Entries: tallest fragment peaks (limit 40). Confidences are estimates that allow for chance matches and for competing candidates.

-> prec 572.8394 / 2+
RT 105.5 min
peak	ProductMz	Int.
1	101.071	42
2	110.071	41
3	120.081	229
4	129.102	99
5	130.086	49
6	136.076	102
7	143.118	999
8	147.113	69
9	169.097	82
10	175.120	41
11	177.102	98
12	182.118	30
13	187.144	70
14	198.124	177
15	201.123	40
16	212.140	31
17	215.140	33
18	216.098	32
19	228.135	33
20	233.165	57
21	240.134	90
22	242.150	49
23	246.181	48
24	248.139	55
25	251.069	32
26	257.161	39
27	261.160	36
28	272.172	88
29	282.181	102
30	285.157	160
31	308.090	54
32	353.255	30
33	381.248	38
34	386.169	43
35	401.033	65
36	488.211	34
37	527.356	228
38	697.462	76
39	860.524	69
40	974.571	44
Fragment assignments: 147.11 [y1]; 246.18 [y2]; 527.36 [y5]; 697.46 [y7]; 860.52 [y8]; 974.57 [y9]; 285.16 [b2]; 129.10 [y1-H2O]; 130.09 [y1-NH3]; 488.21 [b4-NH3]; 143.12 [a1]; 257.16 [a2]; 169.10 [int(PA)]; 282.18 [int(IPA)]; 381.25 [int(PAIV)]; 136.08 [immonium Y]
Best match: (cam)-LNYGIPAIVK
Confidence in the match: strong
Modifications: carbamidomethylation on the N-terminus
Molecular formula: C54H89N13O14
Error: -0.8 ppm
Matched intensity: 60%
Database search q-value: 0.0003
Source protein: Junction plakoglobin (JUP, P14923)
Stretches of unproven order: G4-I5, P6-I8

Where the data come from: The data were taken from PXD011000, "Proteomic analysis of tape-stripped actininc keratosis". The material is from Homo sapiens. Conditions of this sample: material: skin stratum corneum (tape strip); clinical group: actinic keratosis lesion. Digestion enzyme: trypsin. MS instrument: Q Exactive | fragmentation: HCD.